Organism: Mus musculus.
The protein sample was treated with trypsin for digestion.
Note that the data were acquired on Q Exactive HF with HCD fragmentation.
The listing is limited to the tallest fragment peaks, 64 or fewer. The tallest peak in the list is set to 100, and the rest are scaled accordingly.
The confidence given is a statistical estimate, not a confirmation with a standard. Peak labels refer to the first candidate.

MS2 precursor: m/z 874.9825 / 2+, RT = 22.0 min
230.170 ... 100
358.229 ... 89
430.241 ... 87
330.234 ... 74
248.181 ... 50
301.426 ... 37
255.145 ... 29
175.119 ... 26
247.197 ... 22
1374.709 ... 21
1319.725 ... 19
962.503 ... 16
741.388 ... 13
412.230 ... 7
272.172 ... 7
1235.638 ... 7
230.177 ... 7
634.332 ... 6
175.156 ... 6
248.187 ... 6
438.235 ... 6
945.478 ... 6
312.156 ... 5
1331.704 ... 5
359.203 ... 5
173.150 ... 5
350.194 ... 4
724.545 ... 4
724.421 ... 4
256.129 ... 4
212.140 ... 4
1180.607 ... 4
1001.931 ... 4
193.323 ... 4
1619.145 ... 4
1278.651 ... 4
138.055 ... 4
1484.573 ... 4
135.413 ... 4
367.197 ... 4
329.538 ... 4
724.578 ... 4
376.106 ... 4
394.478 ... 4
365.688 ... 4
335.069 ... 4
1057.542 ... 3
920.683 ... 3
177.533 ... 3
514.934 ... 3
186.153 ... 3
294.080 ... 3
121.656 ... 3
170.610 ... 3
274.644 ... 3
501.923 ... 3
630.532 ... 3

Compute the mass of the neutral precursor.
Applying (m/z − 1.00728) × 2 yields 1747.950 Da.

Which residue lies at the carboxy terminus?
Arginine, written R.

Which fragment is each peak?
y1 +R 175.119
y2 +P 272.172
y3 +S 359.203
y4 +A 430.241
y7 +PVD 741.388
b1 +(tmt)-Q 358.229
b5 724.421
b11 1319.725
y2-NH3 255.145
y4-H2O 412.230
y12-NH3 1180.607
y14-NH3 1374.709
a1 330.234
internal-ASP 256.129
internal-PVD 312.156
internal-PPTA 367.197
internal-PPTAA 438.235
cleaved tag 230.170

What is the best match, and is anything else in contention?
{"(tmt)-QPPTAAGRPVDASPR": "99%"}